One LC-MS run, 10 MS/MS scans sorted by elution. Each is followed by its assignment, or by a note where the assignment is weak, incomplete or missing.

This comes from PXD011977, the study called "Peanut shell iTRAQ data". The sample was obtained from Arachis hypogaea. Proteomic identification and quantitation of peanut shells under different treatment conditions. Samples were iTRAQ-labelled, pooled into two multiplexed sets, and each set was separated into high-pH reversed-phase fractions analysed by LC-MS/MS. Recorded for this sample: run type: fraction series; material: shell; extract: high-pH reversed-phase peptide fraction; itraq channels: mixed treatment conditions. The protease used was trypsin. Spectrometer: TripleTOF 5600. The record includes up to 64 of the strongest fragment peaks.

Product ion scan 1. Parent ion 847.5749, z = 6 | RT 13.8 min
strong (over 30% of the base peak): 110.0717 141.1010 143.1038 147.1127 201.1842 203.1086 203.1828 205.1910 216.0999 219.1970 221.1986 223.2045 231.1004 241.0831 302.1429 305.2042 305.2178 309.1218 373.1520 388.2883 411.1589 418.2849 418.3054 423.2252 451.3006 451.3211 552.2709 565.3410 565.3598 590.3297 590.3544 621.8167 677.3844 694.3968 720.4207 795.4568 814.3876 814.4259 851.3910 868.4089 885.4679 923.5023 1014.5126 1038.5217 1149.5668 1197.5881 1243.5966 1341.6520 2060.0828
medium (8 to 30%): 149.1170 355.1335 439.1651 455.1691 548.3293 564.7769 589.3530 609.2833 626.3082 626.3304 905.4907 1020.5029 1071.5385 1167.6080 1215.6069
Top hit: (itraq8)-IGN(deam)SHAEGGNVTADK(itraq8)PPVEEGQNQEMVTEASQENGATENK(itraq8)
Match probability: 85%
Other possibilities: n/a
Peak labels: 451.3211 y1; 565.3598 y2; 694.3968 y3; 795.4568 y4; 923.5023 y6; 590.3544 b3; 677.3844 b4; 814.4259 b5; 885.4679 b6; 1014.5126 b7; 1071.5385 b8; 564.7769 b9²⁺; 621.8167 b10²⁺; 1341.6520 b11; 548.3293 y2-NH3; 905.4907 y6-H2O; 1149.5668 y8-NH3; 411.1589 internal-N(deam)SHA; 423.2252 internal-PPVE; 609.2833 internal-PPVEEG; 720.4207 internal-TADK(itraq8); 110.0717 immonium H

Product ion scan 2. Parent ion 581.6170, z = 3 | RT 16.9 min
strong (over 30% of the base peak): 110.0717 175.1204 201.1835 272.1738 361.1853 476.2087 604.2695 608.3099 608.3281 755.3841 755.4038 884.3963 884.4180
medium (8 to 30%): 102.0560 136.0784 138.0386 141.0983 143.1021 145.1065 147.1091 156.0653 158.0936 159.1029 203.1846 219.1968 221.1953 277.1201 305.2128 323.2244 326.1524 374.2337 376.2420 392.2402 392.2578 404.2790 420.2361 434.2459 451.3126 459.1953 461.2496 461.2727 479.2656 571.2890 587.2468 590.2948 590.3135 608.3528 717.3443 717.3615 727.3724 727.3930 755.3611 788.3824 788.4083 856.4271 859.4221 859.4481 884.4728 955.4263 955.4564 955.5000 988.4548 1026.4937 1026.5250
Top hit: (itraq8)-SSEFEAAIQN(deam)GER
Match probability: 99%
Other possibilities: n/a
Peak labels: 175.1204 y1; 361.1853 y3; 476.2087 y4; 604.2695 y5; 717.3443 y6; 788.3824 y7; 859.4221 y8; 988.4548 y9; 392.2402 b1; 479.2656 b2; 608.3281 b3; 755.3841 b4; 884.4180 b5; 955.4564 b6; 1026.4937 b7; 158.0936 y1-NH3; 587.2468 y5-NH3; 461.2727 b2-H2O; 590.3135 b3-H2O; 856.4271 a5; 305.2128 tag ion

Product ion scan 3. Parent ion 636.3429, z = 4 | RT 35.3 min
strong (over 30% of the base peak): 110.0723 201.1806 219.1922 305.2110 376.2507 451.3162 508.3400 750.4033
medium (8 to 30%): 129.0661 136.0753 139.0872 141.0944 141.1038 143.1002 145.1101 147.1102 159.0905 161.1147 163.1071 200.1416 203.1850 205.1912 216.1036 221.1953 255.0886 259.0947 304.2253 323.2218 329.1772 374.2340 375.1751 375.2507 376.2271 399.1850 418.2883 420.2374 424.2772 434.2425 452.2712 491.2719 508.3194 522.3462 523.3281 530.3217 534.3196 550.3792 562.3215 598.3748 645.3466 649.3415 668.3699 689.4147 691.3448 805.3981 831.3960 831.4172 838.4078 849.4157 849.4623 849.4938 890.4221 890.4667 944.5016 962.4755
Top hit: (itraq8)-APGYGVITNIIN(deam)GGIEC(cam)GK(itraq8)
Match probability: 65%
Other possibilities: (itraq8)-APGYGVITN(deam)IINGGIEC(cam)GK(itraq8), 15%
Peak labels, assuming the first: 451.3162 y1; 508.3400 y2; 668.3699 y3; 376.2507 b1; 530.3217 b3; 750.4033 b5; 849.4623 b6; 136.0753 immonium Y; 305.2110 tag ion

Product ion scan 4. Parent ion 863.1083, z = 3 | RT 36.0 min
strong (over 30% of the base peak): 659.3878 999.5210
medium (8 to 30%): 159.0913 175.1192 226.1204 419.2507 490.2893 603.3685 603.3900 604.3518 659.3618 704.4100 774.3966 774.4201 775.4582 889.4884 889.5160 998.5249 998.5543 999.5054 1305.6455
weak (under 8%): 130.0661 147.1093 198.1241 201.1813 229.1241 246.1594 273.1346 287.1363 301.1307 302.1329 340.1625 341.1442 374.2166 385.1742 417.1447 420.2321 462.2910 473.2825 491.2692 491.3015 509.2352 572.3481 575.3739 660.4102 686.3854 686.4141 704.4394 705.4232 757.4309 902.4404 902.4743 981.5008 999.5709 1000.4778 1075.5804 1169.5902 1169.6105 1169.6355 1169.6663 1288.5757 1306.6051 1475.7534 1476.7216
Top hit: (itraq8)-NAITANWDDIGIPQN(deam)SVVQAR
Match probability: 95%
Other possibilities: n/a
Peak labels: 175.1192 y1; 246.1594 y2; 374.2166 y3; 473.2825 y4; 572.3481 y5; 659.3878 y6; 774.4201 y7; 902.4743 y8; 999.5210 y9; 1169.6355 y11; 419.2507 b1; 490.2893 b2; 603.3685 b3; 775.4582 b5; 889.5160 b6; 1075.5804 b7; 1305.6455 b9; 1475.7534 b11; 981.5008 y9-H2O; 686.4141 b4-H2O; 462.2910 a2; 575.3739 a3; 198.1241 internal-PQ-CO; 226.1204 internal-PQ; 273.1346 internal-NW-CO; 287.1363 internal-TAN; 301.1307 internal-NW; 302.1329 internal-N(deam)SV; 341.1442 internal-PQN(deam); 417.1447 internal-WDD; 159.0913 immonium W

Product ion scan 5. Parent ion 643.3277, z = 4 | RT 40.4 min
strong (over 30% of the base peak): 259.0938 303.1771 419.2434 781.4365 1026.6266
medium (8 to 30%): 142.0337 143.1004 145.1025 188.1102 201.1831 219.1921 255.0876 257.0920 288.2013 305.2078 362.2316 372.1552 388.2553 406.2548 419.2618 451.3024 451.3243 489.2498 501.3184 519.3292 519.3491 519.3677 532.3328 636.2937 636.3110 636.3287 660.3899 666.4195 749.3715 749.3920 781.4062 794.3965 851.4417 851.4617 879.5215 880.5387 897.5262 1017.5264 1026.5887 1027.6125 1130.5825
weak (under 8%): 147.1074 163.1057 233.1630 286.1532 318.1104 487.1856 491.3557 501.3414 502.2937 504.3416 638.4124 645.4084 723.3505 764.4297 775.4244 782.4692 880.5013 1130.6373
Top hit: (itraq8)-NLQN(deam)GQGLFTSDQILFADQR
Match probability: 90%
Other possibilities: n/a
Peak labels: 303.1771 y2; 489.2498 y4; 636.3110 y5; 749.3920 y6; 419.2618 b1; 532.3328 b2; 660.3899 b3; 775.4244 b4; 1017.5264 b7; 286.1532 y2-NH3; 504.3416 a2

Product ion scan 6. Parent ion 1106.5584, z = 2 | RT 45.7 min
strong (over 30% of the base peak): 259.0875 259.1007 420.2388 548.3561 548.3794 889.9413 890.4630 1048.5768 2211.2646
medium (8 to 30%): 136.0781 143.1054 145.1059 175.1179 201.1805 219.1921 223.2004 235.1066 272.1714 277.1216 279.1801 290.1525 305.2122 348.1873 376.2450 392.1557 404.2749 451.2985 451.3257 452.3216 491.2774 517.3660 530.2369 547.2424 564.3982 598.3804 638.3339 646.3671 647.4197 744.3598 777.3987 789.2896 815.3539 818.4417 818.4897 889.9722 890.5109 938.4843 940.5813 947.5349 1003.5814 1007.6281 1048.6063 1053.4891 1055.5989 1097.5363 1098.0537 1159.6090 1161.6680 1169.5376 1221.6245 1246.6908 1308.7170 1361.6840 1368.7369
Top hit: (itraq8)-DAFNVSDLTTALIQEN(deam)R
Match probability: 50%
Other possibilities: (itraq8)-DAFNVSDLTTALIQ(deam)ENR, 25%
Peak labels, assuming the first: 175.1179 y1; 547.2424 y4; 1159.6090 y10; 1361.6840 y12; 420.2388 b1; 491.2774 b2; 638.3339 b3; 938.4843 b6; 1053.4891 b7; 1098.0537 precursor-NH3²⁺; 305.2122 tag ion

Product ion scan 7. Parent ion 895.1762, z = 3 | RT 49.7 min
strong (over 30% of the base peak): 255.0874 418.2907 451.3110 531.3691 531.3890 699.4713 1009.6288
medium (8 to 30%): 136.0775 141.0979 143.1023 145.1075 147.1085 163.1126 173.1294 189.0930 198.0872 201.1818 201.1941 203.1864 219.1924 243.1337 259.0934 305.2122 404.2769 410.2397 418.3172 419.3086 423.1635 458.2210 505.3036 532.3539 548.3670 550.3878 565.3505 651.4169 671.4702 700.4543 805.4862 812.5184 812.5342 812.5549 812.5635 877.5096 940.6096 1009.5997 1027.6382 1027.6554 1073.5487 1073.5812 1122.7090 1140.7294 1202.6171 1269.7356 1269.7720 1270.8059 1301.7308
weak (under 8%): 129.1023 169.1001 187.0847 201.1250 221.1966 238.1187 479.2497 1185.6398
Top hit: (itraq8)-LIPAIQSIEIVEGN(-nh3)GGPGTVK(itraq8)
Match probability: 65%
Other possibilities: n/a
Peak labels: 451.3110 y1; 550.3878 y2; 1073.5812 y9; 1202.6171 y10; 418.2907 b1; 531.3890 b2; 699.4713 b4; 812.5549 b5; 940.6096 b6; 1027.6382 b7; 1140.7294 b8; 1269.7720 b9; 1009.6288 b7-H2O; 1122.7090 b8-H2O; 671.4702 a4; 410.2397 internal-PAIQ; 458.2210 internal-QSIE; 305.2122 tag ion

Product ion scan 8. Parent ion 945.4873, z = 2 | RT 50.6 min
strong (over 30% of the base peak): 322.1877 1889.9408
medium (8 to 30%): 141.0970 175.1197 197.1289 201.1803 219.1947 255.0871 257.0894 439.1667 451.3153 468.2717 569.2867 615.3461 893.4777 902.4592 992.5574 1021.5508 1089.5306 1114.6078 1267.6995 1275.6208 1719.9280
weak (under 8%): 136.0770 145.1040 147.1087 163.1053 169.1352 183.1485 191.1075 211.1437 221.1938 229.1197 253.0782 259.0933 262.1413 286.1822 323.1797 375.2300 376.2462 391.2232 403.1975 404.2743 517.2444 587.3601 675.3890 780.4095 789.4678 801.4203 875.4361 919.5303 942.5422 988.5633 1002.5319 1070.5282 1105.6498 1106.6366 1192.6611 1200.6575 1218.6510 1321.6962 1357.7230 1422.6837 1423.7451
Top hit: (itraq8)-YFWTLVNQPN(deam)FR
Match probability: 95%
Other possibilities: n/a
Peak labels: 175.1197 y1; 322.1877 y2; 875.4361 y7; 468.2717 b1; 615.3461 b2; 801.4203 b3; 902.4592 b4; 1114.6078 b6; 517.2444 y4-NH3; 587.3601 a2; 136.0770 immonium Y

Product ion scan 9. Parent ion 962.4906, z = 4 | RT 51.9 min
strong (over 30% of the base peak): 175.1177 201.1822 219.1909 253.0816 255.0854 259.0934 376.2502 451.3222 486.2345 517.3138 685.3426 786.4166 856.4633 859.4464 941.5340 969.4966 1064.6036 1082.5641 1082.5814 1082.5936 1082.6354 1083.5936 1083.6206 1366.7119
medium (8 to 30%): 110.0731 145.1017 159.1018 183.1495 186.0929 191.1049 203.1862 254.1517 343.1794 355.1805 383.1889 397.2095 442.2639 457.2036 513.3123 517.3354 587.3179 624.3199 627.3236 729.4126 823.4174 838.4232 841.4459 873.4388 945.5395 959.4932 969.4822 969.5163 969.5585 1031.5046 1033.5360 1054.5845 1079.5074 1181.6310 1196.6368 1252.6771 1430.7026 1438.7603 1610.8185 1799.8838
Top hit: (itraq8)-HAGDLGNIVANADGVAEATIVDNQIPLSGPN(deam)SVVGR selected as M+1
Match probability: 45%
Other possibilities: (itraq8)-HAGDLGNIVAN(deam)ADGVAEATIVDNQIPLSGPN(deam)SVVGR, 35%
Peak labels, assuming the first: 175.1177 y1; 517.3138 y5; 786.4166 y8; 873.4388 y9; 1083.5936 y11; 1438.7603 y14; 969.5163 y19²⁺; 442.2639 b1; 513.3123 b2; 343.1794 b4²⁺; 969.4966 b7; 1082.5936 b8; 1252.6771 b10; 1366.7119 b11; 1054.5845 a8; 457.2036 internal-VDNQ; 110.0731 immonium H

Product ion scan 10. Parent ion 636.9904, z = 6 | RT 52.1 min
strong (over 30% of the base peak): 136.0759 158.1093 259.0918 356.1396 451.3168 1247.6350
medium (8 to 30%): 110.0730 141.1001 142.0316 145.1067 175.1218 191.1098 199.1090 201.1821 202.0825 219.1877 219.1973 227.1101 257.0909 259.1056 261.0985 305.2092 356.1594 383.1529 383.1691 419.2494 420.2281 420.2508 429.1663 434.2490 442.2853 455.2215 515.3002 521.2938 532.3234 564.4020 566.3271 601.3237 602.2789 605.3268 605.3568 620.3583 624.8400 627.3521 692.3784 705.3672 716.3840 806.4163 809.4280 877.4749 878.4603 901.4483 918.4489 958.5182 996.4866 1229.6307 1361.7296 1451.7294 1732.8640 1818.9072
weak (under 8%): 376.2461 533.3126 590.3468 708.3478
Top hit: (itraq8)-TDSRPSIAN(deam)LAGENSIIDNLPEEVVANSYGLPR
Match probability: 65%
Other possibilities: n/a
Peak labels: 175.1218 y1; 442.2853 y4; 692.3784 y6; 806.4163 y7; 877.4749 y8; 521.2938 b2; 1247.6350 b9; 716.3840 b11²⁺; 809.4280 b13²⁺; 1818.9072 b15; 958.5182 y9-H2O; 1229.6307 b9-H2O; 901.4483 b15-NH3²⁺; 136.0759 immonium Y